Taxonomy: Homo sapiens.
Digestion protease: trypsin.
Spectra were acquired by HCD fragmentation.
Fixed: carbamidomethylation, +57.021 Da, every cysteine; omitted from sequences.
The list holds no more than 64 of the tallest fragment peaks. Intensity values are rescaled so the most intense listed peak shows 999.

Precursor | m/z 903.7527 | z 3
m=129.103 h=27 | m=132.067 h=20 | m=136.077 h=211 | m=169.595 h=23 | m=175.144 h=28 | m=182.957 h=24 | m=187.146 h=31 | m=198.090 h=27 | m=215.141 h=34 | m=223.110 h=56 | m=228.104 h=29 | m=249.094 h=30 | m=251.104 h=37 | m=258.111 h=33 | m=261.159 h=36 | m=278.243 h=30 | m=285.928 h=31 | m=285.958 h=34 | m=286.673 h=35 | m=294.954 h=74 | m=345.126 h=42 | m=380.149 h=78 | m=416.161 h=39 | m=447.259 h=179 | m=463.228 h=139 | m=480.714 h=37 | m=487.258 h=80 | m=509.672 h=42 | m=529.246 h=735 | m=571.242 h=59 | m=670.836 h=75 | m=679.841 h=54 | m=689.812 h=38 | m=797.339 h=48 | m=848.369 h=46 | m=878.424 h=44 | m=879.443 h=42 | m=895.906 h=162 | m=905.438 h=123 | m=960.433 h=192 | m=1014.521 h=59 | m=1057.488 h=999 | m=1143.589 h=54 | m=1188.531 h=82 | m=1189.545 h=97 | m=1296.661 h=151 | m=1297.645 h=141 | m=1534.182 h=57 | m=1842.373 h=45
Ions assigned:
  261.16 y2 +NK
  487.26 y4 +PE
  960.43 y9
  480.71 y9 2+
  1057.49 y10 +P
  529.25 y10 2+
  1188.53 y11 +M
  848.37 y15 2+
  215.14 b2 +TL
  463.23 b4 +M(ox)T
  1014.52 b9
  1143.59 b10 +E
  129.10 y1-H2O
  895.91 y16-H2O 2+
  187.15 a2
  223.11 internal SY-CO
  249.09 internal M(ox)T
  251.10 internal SY
  258.11 internal EQ
  571.24 internal PPDSSS
  136.08 Y immonium
Top hit: TLM(ox)TPVQNLEQSYMPPDSSSPENK
Estimated confidence: fairly high
Modifications: oxidation on M3 | Chemical formula: C114H181N29O43S2 | Theoretical neutral mass: 2708.2309 Da | Error: +2.0 ppm | Protein: Interleukin-1 receptor-associated kinase 4 (IRAK4, Q9NWZ3) | Protein positions: 133-156 | Measured neutral mass: 2708.236 Da